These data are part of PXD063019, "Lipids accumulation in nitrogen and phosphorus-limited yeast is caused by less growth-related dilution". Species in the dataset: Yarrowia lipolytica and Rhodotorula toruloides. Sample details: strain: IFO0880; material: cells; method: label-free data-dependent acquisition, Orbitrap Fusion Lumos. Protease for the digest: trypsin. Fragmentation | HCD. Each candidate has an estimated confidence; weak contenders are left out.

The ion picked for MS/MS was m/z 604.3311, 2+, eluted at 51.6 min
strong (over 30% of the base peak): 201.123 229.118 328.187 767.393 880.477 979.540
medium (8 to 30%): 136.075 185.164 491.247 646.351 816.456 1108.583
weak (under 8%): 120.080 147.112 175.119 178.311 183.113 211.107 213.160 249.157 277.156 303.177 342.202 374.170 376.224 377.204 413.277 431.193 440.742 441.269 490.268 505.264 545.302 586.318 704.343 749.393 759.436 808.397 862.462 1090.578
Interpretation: VEVIYINTEK
Est. probability: 99%
Other candidates: -
Modified residues: none
Monoisotopic mass: 1206.6496 Da
Error: -1.6 ppm
Backbone bonds with an ion: 7 of 9
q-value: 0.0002
Annotation: 136.075 imm. Y, 147.112 y1, 185.164 int VI-CO, 201.123 a2, 211.107 b2-H2O, 213.160 int VI, 229.118 b2, 249.157 int IY-CO, 277.156 int IY, 328.187 b3, 342.202 int EVI, 376.224 int VIY, 377.204 y3, 413.277 a4, 440.742 y7++, 441.269 b4, 491.247 y4, 505.264 int EVIY, 586.318 b5-H2O, 749.393 y6-H2O, 767.393 y6, 862.462 y7-H2O, 880.477 y7, 979.540 y8, 1090.578 y9-H2O, 1108.583 y9